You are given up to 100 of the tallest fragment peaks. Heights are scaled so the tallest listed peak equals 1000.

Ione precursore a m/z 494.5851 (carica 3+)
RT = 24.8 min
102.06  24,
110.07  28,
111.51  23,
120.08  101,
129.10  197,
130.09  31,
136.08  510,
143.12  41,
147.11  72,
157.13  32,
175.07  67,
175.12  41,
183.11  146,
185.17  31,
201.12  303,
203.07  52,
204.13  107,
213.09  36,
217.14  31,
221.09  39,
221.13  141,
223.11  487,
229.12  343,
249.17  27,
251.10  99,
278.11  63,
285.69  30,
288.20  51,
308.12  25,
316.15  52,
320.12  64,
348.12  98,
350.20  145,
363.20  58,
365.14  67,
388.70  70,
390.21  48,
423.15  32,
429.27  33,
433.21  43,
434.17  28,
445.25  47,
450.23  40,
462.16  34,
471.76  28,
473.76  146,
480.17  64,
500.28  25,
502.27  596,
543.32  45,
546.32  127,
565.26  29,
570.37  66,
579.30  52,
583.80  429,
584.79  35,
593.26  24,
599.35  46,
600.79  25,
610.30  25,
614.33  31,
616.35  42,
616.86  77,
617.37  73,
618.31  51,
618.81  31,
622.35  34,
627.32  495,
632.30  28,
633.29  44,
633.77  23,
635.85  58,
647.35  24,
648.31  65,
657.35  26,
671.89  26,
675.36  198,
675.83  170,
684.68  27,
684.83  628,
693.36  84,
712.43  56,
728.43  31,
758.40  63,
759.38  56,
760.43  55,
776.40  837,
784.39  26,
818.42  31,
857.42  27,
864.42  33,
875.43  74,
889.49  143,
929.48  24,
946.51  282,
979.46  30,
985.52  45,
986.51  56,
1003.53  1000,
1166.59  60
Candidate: IDSYGGITERWGK - very strong
Modified residues: none
Molecular formula: C66H100N18O21
Monoisotopic mass: 1480.7310 Da
Mass error: +1.6 ppm
Bonds covered: 12 of 12
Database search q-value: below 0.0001
Organism: Akkermansia muciniphila
Observed mass: 1480.733 Da
Order not shown by the fragments: none
Interpreted peaks:
102.06  imm(E)
129.10  y1-H2O
130.09  y1-NH3
136.08  imm(Y)
147.11  y1
175.07  int DS-CO
201.12  a2
203.07  int DS
204.13  y2
221.09  int YG
223.11  int SY-CO
229.12  b2
251.10  int SY
278.11  int YGG
308.12  int SYG
316.15  b3
365.14  int SYGG
388.70  y6++
390.21  y3
423.15  int DSYG
445.25  y7++
473.76  y8++
500.28  int ITER
502.27  y9++
546.32  y4
565.26  a6
583.80  y10++
593.26  b6
618.31  y11-H2O++
618.81  y11-NH3++
627.32  y11++
657.35  y5-H2O
675.36  y5
675.83  y12-H2O++
684.83  y12++
758.40  y6-H2O
759.38  y6-NH3
776.40  y6
889.49  y7
929.48  y8-NH3
946.51  y8
985.52  y9-H2O
986.51  y9-NH3
1003.53  y9
1166.59  y10

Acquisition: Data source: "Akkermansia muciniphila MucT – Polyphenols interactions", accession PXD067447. The specimen is from Akkermansia muciniphila ATCC BAA-835. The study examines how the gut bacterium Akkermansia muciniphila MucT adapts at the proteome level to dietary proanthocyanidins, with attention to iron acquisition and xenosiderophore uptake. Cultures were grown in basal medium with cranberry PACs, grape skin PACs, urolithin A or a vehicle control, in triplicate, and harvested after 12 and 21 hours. Digestion of the proteins employed trypsin. Instrument: Orbitrap Exploris 480, HCD.